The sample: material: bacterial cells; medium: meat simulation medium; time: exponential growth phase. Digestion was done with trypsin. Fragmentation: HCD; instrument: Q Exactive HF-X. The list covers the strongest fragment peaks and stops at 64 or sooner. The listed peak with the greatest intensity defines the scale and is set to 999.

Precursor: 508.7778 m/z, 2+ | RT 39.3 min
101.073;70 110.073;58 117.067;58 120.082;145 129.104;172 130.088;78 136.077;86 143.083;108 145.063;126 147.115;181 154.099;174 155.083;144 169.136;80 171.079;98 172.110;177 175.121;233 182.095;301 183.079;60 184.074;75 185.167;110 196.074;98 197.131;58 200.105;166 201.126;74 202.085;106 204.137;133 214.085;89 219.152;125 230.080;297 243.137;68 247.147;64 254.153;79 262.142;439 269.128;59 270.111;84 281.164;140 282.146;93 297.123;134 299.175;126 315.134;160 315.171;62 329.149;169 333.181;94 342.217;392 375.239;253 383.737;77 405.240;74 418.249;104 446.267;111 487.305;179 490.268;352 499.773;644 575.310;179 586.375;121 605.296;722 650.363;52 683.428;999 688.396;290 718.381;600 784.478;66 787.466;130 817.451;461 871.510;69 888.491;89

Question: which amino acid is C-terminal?
Arginine, written R.

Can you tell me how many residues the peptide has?
9 residues long.

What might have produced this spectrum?
QAVIDDLSR
Confidence: 0.99

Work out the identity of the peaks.
175.12 y1
375.24 y3
490.27 y4
605.30 y5
718.38 y6
817.45 y7
888.49 y8
200.11 b2
299.18 b3
182.10 b2-18
183.08 b2-17
281.16 b3-18
282.15 b3-17
101.07 a1
172.11 a2
499.77 parent-18^2

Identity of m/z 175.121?
m/z: 175.121 | Ion: y1 | Description: the last residue (R), charge 1+

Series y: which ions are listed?
y1, y3, y4, y5, y6, y7 and y8.

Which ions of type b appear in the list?
b2 and b3.

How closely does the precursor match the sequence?
Calculated m/z: 508.7722; error: +11.0 ppm.